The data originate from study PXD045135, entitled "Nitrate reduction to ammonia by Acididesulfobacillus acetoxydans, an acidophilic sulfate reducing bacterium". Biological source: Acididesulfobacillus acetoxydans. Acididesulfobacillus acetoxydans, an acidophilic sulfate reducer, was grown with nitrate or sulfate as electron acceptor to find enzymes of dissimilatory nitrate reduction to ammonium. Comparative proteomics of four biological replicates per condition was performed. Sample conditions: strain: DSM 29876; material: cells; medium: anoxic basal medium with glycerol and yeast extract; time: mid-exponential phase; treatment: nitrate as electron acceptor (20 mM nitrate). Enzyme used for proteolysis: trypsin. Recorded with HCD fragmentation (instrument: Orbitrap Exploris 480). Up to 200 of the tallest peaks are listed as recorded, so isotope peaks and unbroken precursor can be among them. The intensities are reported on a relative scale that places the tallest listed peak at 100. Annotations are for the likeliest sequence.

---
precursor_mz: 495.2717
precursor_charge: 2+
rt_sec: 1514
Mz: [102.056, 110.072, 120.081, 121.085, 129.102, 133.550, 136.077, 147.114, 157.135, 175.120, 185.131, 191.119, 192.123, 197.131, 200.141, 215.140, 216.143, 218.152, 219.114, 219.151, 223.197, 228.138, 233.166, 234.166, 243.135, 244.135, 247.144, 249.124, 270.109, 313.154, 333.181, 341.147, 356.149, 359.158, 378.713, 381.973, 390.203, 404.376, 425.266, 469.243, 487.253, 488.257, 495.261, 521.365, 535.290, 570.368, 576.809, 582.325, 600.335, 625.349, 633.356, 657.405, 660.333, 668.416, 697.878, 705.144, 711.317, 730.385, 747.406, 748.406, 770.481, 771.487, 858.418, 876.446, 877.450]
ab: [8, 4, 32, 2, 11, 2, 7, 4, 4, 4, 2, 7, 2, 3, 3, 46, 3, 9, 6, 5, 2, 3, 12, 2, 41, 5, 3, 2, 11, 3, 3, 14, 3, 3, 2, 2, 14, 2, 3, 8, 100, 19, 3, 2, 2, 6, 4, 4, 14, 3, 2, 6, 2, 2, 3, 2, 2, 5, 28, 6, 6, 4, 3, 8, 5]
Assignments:
147.114: y1
218.152: y2
333.181: y3
487.253: y5
244.135: y5(2+)
747.406: y7
876.446: y8
243.135: b2
390.203: b3
600.335: b5
129.102: y1-H2O
200.141: y2-H2O
469.243: y5-H2O
730.385: y7-NH3
582.325: b5-H2O
215.140: a2
270.109: PGD internal
341.147: PGDA internal
102.056: immonium E
120.081: immonium F
121.085: immonium F+i
216.143: a2+i
488.257: y5+i
748.406: y7+i
877.450: y8+i
Peptide candidates:
* LEFIPGDAK, probability 0.99
Mods: none; Monoisotopic mass: 988.5229 Da; Explained intensity: 74%; Bond coverage: 8 of 8; Protein: Electron transfer flavoprotein subunit alpha (DEACI_2542, A0A8S0WGG4); Residues: 299-307; Observed mass: 988.529 Da; Peptide ends: one end was not made by the enzyme; Order taken from the database: none